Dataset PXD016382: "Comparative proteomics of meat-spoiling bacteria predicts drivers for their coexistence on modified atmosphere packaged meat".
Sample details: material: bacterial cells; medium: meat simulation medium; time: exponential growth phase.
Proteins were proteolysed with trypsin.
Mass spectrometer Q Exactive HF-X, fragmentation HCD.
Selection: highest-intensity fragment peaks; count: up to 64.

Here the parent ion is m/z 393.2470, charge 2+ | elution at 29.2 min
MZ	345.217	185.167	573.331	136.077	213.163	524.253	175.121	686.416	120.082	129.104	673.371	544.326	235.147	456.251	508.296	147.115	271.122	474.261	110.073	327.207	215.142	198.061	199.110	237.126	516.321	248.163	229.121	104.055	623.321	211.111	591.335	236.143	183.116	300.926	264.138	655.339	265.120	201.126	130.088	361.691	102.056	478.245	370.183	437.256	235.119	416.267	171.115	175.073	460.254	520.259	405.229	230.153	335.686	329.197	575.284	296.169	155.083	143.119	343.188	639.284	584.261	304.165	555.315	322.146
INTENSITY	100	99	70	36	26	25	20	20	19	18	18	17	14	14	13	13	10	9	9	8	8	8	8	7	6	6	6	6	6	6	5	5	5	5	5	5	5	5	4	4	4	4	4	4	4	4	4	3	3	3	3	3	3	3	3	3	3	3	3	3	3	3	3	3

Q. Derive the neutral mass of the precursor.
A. Neutral mass = 2 × (m/z − 1.00728) = 784.479 Da.

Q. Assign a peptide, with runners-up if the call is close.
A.
1. VIVEPTK [99%]

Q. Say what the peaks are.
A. 147.115 = y1 +K, 248.163 = y2 +T, 345.217 = y3 +P, 474.261 = y4 +E, 573.331 = y5 +V, 686.416 = y6 +I, 213.163 = b2 +VI, 129.104 = y1-H2O, 130.088 = y1-NH3, 230.153 = y2-H2O, 327.207 = y3-H2O, 456.251 = y4-H2O, 229.121 = y4-NH3²⁺, 555.315 = y5-H2O, 185.167 = a2, 171.115 = int(PT-CO), 199.110 = int(PT), 102.056 = immonium E